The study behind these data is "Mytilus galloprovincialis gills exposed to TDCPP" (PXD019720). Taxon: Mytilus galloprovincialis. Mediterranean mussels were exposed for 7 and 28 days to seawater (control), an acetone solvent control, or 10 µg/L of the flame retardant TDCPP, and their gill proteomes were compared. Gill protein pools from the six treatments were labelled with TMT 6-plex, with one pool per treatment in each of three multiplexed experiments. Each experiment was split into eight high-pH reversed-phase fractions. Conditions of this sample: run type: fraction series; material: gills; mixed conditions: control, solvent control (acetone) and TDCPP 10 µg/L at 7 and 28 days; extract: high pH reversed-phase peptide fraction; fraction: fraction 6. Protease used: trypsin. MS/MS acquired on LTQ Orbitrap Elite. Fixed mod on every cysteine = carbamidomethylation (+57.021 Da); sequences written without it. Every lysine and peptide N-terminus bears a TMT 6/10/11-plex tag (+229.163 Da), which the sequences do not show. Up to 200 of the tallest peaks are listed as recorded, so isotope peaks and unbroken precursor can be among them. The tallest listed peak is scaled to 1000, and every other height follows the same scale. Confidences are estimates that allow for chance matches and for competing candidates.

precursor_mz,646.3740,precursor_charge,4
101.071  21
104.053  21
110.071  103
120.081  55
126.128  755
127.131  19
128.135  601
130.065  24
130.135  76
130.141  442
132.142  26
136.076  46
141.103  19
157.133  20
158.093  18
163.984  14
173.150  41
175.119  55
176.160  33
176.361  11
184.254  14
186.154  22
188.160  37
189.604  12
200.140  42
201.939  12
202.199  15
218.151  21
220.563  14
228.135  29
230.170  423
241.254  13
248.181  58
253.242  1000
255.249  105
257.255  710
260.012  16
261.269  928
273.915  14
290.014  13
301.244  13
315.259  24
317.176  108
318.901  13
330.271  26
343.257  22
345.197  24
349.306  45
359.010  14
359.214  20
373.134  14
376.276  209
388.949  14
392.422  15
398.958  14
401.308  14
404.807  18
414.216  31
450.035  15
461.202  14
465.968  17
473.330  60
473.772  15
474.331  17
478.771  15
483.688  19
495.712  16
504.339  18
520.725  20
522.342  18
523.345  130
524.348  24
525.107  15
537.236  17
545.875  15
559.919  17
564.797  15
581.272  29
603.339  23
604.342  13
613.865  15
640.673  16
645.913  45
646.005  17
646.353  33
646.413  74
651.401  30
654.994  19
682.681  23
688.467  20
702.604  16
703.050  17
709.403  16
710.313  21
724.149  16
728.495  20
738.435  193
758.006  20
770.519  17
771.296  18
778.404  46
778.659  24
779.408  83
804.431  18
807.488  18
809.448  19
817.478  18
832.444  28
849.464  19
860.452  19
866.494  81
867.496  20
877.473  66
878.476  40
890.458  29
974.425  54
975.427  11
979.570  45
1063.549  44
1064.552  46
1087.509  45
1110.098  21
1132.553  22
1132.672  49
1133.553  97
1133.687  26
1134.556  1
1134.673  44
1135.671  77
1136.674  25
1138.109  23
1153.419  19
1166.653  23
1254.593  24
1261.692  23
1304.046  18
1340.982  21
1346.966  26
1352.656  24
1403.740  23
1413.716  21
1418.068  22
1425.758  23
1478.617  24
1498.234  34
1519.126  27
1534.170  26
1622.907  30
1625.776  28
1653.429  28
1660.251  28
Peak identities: 376.28 y1+ +K, 523.35 y2+ +F, 651.40 y3+ +Q, 738.44 y4+ +S, 866.49 y5+ +Q, 979.57 y6+ +L, 345.20 b1+ +D, 817.48 b3+ +KD, 849.46 y5-NH3+, 101.07 immonium Q, 120.08 immonium F, 230.17 whole tag, 126.13 reporter ion, 127.13 reporter ion, 128.14 reporter ion, 130.14 reporter ion, 130.14 reporter ion, 524.35 y2+ isotope, 867.50 y5+ isotope
Interpretation: DKDENKWLQSQFK (0.90)
Formula: C106[13C]16H192N24[15N]4O32
Theoretical neutral mass: 2581.4676 Da
Explained intensity: 34%
Bonds covered: 8 of 12
Observed mass: 2581.467 Da